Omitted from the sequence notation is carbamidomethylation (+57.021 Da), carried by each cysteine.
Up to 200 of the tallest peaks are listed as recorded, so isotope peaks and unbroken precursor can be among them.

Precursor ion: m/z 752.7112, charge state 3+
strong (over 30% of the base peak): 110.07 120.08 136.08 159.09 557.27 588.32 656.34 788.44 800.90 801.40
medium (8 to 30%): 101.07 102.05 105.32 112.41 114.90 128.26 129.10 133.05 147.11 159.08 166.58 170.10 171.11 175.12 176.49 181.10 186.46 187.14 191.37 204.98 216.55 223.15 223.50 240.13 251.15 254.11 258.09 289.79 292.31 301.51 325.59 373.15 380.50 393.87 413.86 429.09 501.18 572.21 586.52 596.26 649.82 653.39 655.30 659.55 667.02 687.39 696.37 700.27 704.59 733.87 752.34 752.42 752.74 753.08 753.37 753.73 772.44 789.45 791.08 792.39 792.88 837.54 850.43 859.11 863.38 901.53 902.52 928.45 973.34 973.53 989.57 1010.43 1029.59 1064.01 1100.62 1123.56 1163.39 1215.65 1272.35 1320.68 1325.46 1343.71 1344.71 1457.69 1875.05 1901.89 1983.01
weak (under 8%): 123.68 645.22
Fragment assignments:
y1+ +R	175.12
y5+	588.32
y6+ +V	687.39
y7+ +T	788.44
y8+ +L	901.53
y9+ +Q	1029.59
y10+ +A	1100.62
y11+ +D	1215.65
y12+ +Q	1343.71
y14++ +PC	800.90
y15++ +V	850.43
b3+ +GEW	373.15
b5+ +LA	557.27
b6+ +V	656.34
y14-NH3++	792.39
a2+	159.08
int. PCQD	501.18
int. PCQDA	572.21
int. PCQDAQ	700.27
immonium Q	101.07
immonium E	102.05
immonium W	159.09
y7+ isotope	789.45
y14++ isotope	801.40
y12+ isotope	1344.71
Call: GEWLAVPCQDAQLTVGWLGR (confidence 0.99)
PTMs: only the fixed ones
Molecular formula: C101H154N28O29S
Error: -1.7 ppm
Explained intensity: 42%
Bond coverage: 12 of 19
Protein's organism: Homo sapiens
Order not shown by the fragments: G1-W3, L4-A5, P7-C8, G16-G19

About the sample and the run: The biological material was derived from Homo sapiens. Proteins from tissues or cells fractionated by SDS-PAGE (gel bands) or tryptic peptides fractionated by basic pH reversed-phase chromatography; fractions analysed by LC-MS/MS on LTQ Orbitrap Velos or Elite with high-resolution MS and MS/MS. Sample conditions: clinical group: histologically normal; time: fetal; material: liver; extract: SDS-PAGE gel protein fractionation; method: gel fractionation, LTQ Orbitrap Velos; fraction: 07. Digest: trypsin. Tandem mass spectra were obtained by HCD.